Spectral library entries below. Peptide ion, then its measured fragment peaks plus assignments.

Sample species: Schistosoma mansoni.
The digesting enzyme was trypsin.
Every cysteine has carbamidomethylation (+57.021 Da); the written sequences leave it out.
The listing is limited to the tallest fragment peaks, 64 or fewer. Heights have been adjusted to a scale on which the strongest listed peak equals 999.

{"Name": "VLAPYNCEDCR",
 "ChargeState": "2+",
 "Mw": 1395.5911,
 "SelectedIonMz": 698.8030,
 "peak_list": [[1423.241, 10], [1184.446, 302, "y9"], [1167.423, 22, "y9-NH3"], [1166.433, 11, "y9-H2O"], [1163.543, 18], [1113.408, 999, "y8"], [1096.376, 45, "y8-NH3"], [1064.481, 100], [1047.467, 15], [1022.399, 15], [1016.357, 470, "y7"], [999.329, 37, "y7-NH3"], [949.461, 50], [932.427, 12], [911.386, 12], [864.256, 16], [853.293, 588, "y6"], [850.303, 14], [836.267, 57, "y6-NH3"], [835.417, 18], [779.267, 76, "internal PYNCED"], [739.249, 147, "y5"], [734.367, 15], [619.341, 41], [579.219, 63, "y4"], [519.151, 14, "internal NCED"], [472.277, 33], [450.177, 49, "y3"], [446.203, 12, "internal APYN"], [394.047, 23], [375.166, 59, "internal PYN"], [335.150, 447, "y2"], [318.124, 22, "y2-NH3"], [284.197, 53, "b3"], [261.123, 90, "internal PY"], [235.108, 54], [233.128, 260, "internal PY-CO"], [213.160, 515, "b2"], [207.113, 81], [198.450, 44], [185.165, 472, "a2"], [175.119, 55, "y1"], [169.097, 48, "internal AP"], [158.092, 12, "y1-NH3"], [143.118, 11], [141.102, 58, "internal AP-CO"], [136.076, 167, "immonium Y"], [129.102, 20]]}
Reliability: firm

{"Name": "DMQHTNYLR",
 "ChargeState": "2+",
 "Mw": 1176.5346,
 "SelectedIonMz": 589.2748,
 "peak_list": [[1121.908, 46], [1104.519, 44], [1048.201, 44], [947.428, 39], [931.473, 191, "y7"], [914.454, 221, "y7-NH3"], [894.364, 42], [825.984, 40], [803.416, 870, "y6"], [793.418, 42], [786.400, 57], [785.406, 141, "y6-H2O"], [676.339, 61], [666.357, 999, "y5"], [633.602, 32], [629.308, 43], [622.331, 38], [585.299, 138], [565.311, 256, "y4"], [548.284, 46, "y4-NH3"], [516.224, 36, "internal HTNY"], [512.436, 38], [512.196, 39, "b4"], [488.247, 45], [451.266, 85, "y3"], [449.216, 53], [448.232, 36], [402.212, 53, "y6++"], [399.243, 22], [396.278, 81], [396.248, 75], [396.205, 73], [396.146, 36], [379.321, 22], [375.132, 25, "b3"], [344.147, 111], [288.203, 38, "y2"], [264.101, 29], [262.151, 76], [249.099, 45], [247.075, 96, "b2"], [246.182, 28], [239.115, 34, "internal HT"], [221.103, 56, "internal HT-H2O"], [219.080, 294, "a2"], [198.775, 91], [187.144, 23], [175.119, 307, "y1"], [171.149, 54], [171.077, 223], [158.092, 36, "y1-NH3"], [153.066, 37], [147.113, 51], [136.076, 44, "immonium Y"], [129.102, 101], [112.636, 25], [110.072, 688, "immonium H"], [104.053, 41, "immonium M"], [101.071, 317, "immonium Q"], [99.775, 34], [87.056, 27, "immonium N"], [86.097, 239, "immonium L/I"], [84.081, 97], [84.045, 201, "immonium Q-NH3"]]}
Reliability: firm